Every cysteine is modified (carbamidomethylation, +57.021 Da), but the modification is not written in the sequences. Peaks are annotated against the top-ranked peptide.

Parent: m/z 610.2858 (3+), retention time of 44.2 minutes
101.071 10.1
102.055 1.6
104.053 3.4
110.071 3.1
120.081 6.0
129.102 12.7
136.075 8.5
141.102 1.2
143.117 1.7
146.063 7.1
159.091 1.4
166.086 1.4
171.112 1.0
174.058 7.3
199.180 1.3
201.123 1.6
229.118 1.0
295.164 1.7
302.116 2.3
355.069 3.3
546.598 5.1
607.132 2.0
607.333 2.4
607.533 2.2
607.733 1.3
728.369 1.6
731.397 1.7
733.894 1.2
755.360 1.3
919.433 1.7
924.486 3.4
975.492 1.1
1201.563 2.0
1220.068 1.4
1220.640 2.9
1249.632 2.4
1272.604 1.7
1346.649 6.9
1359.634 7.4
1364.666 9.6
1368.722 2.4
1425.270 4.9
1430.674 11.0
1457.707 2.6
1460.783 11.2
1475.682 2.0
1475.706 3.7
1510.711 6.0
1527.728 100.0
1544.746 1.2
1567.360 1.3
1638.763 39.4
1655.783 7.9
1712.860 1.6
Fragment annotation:
* 1201.563 = y8
* 1272.604 = y9 +A
* 1359.634 = y10 +S
* 1430.674 = y11 +A
* 1527.728 = y12 +P
* 1655.783 = y13 +Q
* 174.058 = b1 +(+42.01)-M
* 302.116 = b2 +Q
* 1510.711 = y12-NH3
* 755.360 = y12-H2O++
* 1638.763 = y13-NH3
* 146.063 = a1
* 101.071 = imm(Q)
* 104.053 = imm(M)
* 136.075 = imm(Y)
* 159.091 = imm(W)
Sequences that fit: {"(+42.01)-MQPASAKWYDRRDY": "90%"}
Molecular formula: C81H117N23O24S | Matched intensity: 65% | Backbone bonds with an ion: 6 of 13 | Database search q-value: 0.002 | Measured neutral mass: 1827.836 Da | Residues the ladder does not order: K7-Y14

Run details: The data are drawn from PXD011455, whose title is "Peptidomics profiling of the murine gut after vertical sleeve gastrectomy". Sampled organism(s): Mus musculus. Experimental condition: extract: 80% acetonitrile supernatant, HLB solid phase extraction, reduced and alkylated peptides. Protease treatment was omitted before the peptides were measured. Mass spectrometer used: Q Exactive.